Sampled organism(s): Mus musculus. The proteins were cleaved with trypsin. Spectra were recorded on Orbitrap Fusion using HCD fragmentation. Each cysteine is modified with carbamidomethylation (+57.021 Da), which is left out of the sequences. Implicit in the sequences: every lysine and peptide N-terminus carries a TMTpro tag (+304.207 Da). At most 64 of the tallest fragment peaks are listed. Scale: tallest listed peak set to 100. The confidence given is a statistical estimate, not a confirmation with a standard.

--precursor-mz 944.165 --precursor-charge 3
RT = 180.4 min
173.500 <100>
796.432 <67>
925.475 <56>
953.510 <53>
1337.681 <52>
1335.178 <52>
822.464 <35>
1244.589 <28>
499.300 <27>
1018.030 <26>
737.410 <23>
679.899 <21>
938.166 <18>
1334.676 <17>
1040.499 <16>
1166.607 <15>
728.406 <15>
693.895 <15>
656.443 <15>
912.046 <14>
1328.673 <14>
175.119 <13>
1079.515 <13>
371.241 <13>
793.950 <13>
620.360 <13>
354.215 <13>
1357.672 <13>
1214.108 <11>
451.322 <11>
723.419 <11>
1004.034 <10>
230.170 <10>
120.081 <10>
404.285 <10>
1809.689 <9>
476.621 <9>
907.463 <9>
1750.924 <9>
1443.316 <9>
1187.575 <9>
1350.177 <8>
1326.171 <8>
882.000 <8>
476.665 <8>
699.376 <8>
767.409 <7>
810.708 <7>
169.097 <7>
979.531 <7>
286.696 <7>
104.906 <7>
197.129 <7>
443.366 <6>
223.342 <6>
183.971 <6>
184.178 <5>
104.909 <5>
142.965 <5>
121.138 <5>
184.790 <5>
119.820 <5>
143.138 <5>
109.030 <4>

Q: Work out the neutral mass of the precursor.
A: That works out to 2829.473 Da: (m/z − 1.00728) × 3.

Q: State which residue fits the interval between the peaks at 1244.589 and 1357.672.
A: They sit 113.083 apart, and that matches leucine or isoleucine (L/I) (residue mass 113.084).

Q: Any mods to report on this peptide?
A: No, there is none to report.

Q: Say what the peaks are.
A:
175.119	y(1) +R
371.241	y(3) +PV
499.300	y(4) +Q
699.376	y(6) +AE
796.432	y(7) +P
925.475	y(8) +E
1040.499	y(9) +D
1187.575	y(10) +F
1244.589	y(11) +G
1357.672	y(12) +L
1079.515	y(21)++
1214.108	y(23)++ +LR
404.285	b(1) +V
620.360	b(10)++
693.895	b(11)++ +F
737.410	b(12)++ +S
793.950	b(13)++ +L
822.464	b(14)++ +G
953.510	b(16)++ +FD
1018.030	b(17)++ +E
1166.607	b(20)++ +PAE
354.215	y(3)-NH3
907.463	y(8)-H2O
656.443	b(3)-NH3
728.406	b(12)-H2O++
938.166	prec-H2O+++
169.097	int PA
197.129	int PV
120.081	F immonium

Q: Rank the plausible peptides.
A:
1) VLRPPGGGSNFSLGFDEPAEQPVR (99%)

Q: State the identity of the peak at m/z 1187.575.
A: Peak m/z 1187.575 -> y(10): the last 10 residues (FDEPAEQPVR), charge 1+.

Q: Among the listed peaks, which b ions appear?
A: b1, b10, b11, b12, b13, b14, b16, b17 and b20.